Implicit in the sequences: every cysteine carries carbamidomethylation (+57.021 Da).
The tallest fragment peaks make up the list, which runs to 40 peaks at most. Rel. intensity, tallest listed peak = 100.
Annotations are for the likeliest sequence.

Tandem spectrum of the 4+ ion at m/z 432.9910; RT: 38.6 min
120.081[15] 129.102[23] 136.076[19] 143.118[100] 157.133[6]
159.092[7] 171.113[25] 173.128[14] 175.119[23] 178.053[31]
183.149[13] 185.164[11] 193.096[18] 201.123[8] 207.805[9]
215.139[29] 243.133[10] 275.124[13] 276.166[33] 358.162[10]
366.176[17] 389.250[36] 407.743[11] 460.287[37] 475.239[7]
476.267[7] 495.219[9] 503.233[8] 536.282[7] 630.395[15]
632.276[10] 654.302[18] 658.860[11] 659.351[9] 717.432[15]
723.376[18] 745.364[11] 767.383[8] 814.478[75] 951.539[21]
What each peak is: y1 +R at 175.119, y2 +T at 276.166, y3 +L at 389.250, y4 +A at 460.287, y6 +GL at 630.395, y7 +S at 717.432, y8 +P at 814.478, y8²⁺ at 407.743, y9 +H at 951.539, y9²⁺ at 476.267, y12²⁺ +DIH at 658.860, y13²⁺ +E at 723.376, b2 +AV at 171.113, a2 at 143.118, internal LT at 215.139, internal LE at 243.133, internal HH at 275.124, internal LED at 358.162, internal DIH at 366.176, internal EDIH at 495.219, internal DIHH at 503.233
ID: AVLEDIHHPSGLALTR (0.99)
Chemical formula: C76H125N23O23
Calculated monoisotopic mass: 1727.9319 Da
Intensity explained: 68%
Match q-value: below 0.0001

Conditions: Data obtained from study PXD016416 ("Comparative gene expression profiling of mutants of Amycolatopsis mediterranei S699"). Taxon: Amycolatopsis mediterranei S699. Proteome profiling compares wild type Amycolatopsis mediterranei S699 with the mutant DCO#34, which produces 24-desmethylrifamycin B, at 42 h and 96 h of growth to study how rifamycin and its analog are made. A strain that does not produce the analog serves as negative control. Experimental condition: material: cells. Proteolysis: trypsin. Instrument = Q Exactive.